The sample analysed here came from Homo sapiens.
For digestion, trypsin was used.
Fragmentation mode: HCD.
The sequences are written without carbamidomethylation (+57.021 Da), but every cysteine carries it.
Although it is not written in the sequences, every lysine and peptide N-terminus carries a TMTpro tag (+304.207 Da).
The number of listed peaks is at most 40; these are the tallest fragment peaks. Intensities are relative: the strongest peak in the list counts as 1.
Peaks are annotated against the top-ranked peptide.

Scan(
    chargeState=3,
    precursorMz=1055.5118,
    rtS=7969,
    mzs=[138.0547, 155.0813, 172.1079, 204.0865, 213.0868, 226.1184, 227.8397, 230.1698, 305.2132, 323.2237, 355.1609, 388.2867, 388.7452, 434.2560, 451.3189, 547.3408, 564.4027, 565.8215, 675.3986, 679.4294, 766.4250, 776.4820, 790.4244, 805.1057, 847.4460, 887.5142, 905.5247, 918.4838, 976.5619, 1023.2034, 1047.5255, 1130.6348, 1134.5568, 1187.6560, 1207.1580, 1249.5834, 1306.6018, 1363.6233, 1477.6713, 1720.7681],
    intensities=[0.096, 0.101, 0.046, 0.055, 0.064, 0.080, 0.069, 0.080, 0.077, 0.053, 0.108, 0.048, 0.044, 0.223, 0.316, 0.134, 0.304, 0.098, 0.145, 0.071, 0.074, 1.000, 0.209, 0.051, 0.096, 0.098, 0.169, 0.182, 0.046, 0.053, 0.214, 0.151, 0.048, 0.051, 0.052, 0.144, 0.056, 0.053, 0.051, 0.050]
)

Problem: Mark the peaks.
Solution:
ion	m/z
y1+ +K	451.3189
y2+ +L	564.4027
y3+ +D	679.4294
y4+ +P	776.4820
y4++	388.7452
y5+ +E	905.5247
y6+ +A	976.5619
y8+ +PG	1130.6348
y8++	565.8215
y9+ +G	1187.6560
b1+ +E	434.2560
b2+ +L	547.3408
b3+ +Q	675.3986
b4+ +D	790.4244
b5+ +G	847.4460
b6+ +A	918.4838
b7+ +E	1047.5255
b8+ +S	1134.5568
b9+ +N(+0.98)	1249.5834
b10+ +G	1306.6018
b11+ +G	1363.6233
b13+ +GG	1477.6713
y5-H2O+	887.5142
GP internal	155.0813
PD internal	213.0868
PGA internal	226.1184
PGAE internal	355.1609
cleaved tag	305.2132

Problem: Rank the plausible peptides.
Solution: ELQDGAESN(+0.98)GGGGGGGAGSGGGPGAEPDLK
Conf.: 0.99